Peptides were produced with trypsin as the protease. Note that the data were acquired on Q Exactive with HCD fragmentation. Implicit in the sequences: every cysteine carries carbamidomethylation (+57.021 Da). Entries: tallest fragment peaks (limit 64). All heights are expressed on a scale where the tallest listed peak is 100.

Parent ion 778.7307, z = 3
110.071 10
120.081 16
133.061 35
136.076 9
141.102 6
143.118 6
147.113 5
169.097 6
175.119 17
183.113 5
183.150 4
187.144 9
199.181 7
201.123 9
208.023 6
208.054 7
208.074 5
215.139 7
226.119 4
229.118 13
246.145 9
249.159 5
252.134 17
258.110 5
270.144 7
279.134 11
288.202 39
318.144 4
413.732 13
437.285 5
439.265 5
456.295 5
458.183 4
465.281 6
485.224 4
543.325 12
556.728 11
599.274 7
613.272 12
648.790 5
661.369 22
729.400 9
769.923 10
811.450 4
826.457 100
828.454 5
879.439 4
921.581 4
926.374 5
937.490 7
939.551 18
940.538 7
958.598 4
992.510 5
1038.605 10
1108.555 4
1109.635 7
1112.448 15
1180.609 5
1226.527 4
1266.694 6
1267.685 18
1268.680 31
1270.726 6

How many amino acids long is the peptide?
21 residues in total.

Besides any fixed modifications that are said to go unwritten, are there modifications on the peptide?
Yes, the following: oxidation on M2.

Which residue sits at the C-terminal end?
Residue: arginine (R).

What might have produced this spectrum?
EM[Oxidation]HPLCAAEGIAVLPWSPLAR
Confidence: almost certain, 99%

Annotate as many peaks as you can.
110.071 (immonium H) | 175.119 (y1) | 258.110 (int(AEG)) | 413.732 (y7^2) | 439.265 (y4-NH3) | 456.295 (y4) | 543.325 (y5) | 556.728 (b10^2) | 613.272 (b11^2) | 648.790 (b12^2) | 729.400 (y6) | 826.457 (y7) | 939.551 (y8) | 1038.605 (y9) | 1109.635 (y10) | 1112.448 (b10)

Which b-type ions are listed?
b10, b11 and b12.

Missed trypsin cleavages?
The peptide contains none.

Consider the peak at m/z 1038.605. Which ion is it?
m/z 1038.605, ion y9, the last 9 residues (VLPWSPLAR), charge 1+.